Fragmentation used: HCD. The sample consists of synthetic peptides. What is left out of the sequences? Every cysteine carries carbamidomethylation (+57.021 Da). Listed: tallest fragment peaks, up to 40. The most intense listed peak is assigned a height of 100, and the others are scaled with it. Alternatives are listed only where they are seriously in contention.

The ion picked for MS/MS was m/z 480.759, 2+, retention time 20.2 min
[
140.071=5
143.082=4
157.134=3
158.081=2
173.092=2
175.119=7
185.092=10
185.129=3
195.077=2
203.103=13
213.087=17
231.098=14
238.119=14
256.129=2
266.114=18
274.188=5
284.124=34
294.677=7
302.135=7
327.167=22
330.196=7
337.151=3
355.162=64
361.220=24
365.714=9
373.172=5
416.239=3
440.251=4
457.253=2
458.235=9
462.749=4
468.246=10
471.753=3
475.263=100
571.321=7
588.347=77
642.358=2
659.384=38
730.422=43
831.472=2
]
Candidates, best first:
1. ETAALNSVR - 0.99
Mods: none | Formula: C39H69N13O15 | Calculated mass: 959.5036 Da | Precursor neutral mass: 959.503 Da | Stretches of unproven order: none
Fragment matches:
  475.263 y4
  588.347 y5
  355.162 b4-H2O
  730.422 y7
  659.384 y6
  284.124 b3-H2O
  361.220 y3
  213.087 b2-H2O
  231.098 b2
  203.103 a2
  468.246 b5-H2O
  458.235 y4-NH3
  365.714 y7^2
  175.119 y1
  571.321 y5-NH3
  294.677 y5^2
  330.196 y6^2
  302.135 b3
  274.188 y2
  373.172 b4
  143.082 internal AA
  416.239 y8^2
  185.129 internal AL
  157.134 internal AL-CO
  471.753 precursor-H2O^2
  173.092 internal TA
  642.358 y6-NH3
  831.472 y8
  457.253 y4-H2O